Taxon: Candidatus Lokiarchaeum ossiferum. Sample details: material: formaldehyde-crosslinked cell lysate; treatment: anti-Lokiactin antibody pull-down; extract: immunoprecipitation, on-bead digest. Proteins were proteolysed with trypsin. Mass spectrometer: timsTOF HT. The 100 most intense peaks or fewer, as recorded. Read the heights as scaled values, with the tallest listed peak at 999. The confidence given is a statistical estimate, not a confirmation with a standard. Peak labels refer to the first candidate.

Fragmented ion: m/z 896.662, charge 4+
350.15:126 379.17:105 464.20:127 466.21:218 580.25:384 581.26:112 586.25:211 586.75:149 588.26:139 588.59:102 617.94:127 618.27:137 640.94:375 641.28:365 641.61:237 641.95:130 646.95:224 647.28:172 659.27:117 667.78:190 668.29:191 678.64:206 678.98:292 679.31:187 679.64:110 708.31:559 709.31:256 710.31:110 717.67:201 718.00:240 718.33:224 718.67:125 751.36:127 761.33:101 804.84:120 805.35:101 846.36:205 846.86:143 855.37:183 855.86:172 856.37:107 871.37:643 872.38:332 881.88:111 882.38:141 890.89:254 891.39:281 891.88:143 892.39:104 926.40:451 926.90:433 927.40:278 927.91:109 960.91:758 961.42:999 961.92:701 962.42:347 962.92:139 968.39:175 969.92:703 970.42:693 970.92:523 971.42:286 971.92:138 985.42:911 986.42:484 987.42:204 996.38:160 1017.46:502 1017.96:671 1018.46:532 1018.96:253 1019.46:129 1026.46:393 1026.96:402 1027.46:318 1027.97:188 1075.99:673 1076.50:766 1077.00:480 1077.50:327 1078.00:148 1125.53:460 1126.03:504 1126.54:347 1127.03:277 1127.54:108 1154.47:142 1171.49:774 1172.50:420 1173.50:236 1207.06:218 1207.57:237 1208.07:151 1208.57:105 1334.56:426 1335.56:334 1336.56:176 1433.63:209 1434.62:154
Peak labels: 379.17 [y3], 466.21 [y4], 580.25 [y5], 708.31 [y6], 871.37 [y7], 985.42 [y8], 1171.49 [y9], 586.25 [y9²⁺], 1334.56 [y10], 667.78 [y10²⁺], 1433.63 [y11], 761.33 [b14²⁺], 804.84 [b15²⁺], 855.37 [b16²⁺], 890.89 [b17²⁺], 926.40 [b18²⁺], 617.94 [b18³⁺], 969.92 [b19²⁺], 646.95 [b19³⁺], 1026.46 [b20²⁺], 1075.99 [b21²⁺], 717.67 [b21³⁺], 1125.53 [b22²⁺], 1207.06 [b23²⁺], 968.39 [y8-NH3], 1154.47 [y9-NH3], 659.27 [y10-NH3²⁺], 846.36 [b16-H2O²⁺], 881.88 [b17-H2O²⁺], 960.91 [b19-H2O²⁺], 1017.46 [b20-H2O²⁺], 464.20 [internal YWN], 581.26 [y5 iso1], 586.75 [y9²⁺ iso1], 618.27 [b18³⁺ iso1], 647.28 [b19³⁺ iso1], 668.29 [y10²⁺ iso1], 709.31 [y6 iso1], 718.00 [b21³⁺ iso1], 718.33 [b21³⁺ iso2], 718.67 [b21³⁺ iso3], 805.35 [b15²⁺ iso1], 846.86 [b16-H2O²⁺ iso1], 872.38 [y7 iso1], 882.38 [b17-H2O²⁺ iso1], 891.39 [b17²⁺ iso1], 891.88 [b17²⁺ iso2], 892.39 [b17²⁺ iso3], 926.90 [b18²⁺ iso1], 927.40 [b18²⁺ iso2], 927.91 [b18²⁺ iso3], 961.42 [b19-H2O²⁺ iso1], 961.92 [b19-H2O²⁺ iso2], 962.42 [b19-H2O²⁺ iso3], 970.42 [b19²⁺ iso1], 970.92 [b19²⁺ iso2], 971.42 [b19²⁺ iso3], 986.42 [y8 iso1], 987.42 [y8 iso2], 1017.96 [b20-H2O²⁺ iso1], 1018.46 [b20-H2O²⁺ iso2], 1018.96 [b20-H2O²⁺ iso3], 1026.96 [b20²⁺ iso1], 1027.46 [b20²⁺ iso2], 1027.97 [b20²⁺ iso3], 1076.50 [b21²⁺ iso1], 1077.00 [b21²⁺ iso2], 1077.50 [b21²⁺ iso3], 1126.03 [b22²⁺ iso1], 1126.54 [b22²⁺ iso2], 1127.03 [b22²⁺ iso3], 1172.50 [y9 iso1], 1173.50 [y9 iso2], 1207.57 [b23²⁺ iso1], 1208.07 [b23²⁺ iso2], 1208.57 [b23²⁺ iso3], 1335.56 [y10 iso1], 1336.56 [y10 iso2], 1434.62 [y11 iso1]
Call: MYFLTAHHCGMGTASTAASIVVYWNYQNSTCR, very strong, 99%
Mods: none; Calculated mass: 3582.5941 Da; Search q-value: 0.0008; Neutral mass: 3582.619 Da; Residues the ladder does not order: M1-A14, T30-R32